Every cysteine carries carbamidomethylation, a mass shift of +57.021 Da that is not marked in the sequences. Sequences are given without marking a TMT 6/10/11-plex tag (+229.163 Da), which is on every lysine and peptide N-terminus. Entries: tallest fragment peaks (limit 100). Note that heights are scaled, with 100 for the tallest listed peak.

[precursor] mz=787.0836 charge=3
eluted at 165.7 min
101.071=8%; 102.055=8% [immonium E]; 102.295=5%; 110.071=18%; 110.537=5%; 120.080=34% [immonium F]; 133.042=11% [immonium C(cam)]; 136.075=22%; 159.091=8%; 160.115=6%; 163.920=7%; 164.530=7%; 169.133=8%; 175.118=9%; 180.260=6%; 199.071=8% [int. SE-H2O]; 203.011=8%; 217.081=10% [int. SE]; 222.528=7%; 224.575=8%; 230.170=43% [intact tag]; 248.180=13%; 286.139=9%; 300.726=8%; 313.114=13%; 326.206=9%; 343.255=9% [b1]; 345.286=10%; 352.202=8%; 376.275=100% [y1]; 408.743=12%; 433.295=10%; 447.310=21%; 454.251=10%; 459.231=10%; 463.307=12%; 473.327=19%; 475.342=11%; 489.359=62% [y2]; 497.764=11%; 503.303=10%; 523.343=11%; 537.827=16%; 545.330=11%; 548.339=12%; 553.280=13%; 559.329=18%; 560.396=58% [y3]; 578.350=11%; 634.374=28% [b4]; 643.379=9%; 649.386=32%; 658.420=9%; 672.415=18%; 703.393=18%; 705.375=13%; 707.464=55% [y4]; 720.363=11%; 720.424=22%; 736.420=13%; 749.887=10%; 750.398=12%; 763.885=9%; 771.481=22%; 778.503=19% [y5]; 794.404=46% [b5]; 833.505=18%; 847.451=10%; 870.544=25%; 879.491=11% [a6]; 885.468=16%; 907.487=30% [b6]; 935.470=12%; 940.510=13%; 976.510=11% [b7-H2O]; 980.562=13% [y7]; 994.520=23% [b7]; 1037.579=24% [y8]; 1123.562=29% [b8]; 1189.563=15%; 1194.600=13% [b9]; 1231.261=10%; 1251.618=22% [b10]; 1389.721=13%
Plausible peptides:
  IGSFCLSEAGAGSDAFALK (prob. 99%)
PTMs: only the fixed ones
Calculated monoisotopic mass: 2358.2295 Da
Explained intensity: 47%
Bond coverage: 15 of 18
Protein: Short/branched chain specific acyl-CoA dehydrogenase, mitochondrial (ACADSB, A0ABI7X857)
Taxon: Felis catus
Residues whose order the peaks leave open: G2-F4, S13-D14

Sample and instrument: The sample comes from Felis catus. The sample: material: kidney cortex. Protein cleavage by trypsin. Acquired on Orbitrap Fusion Lumos.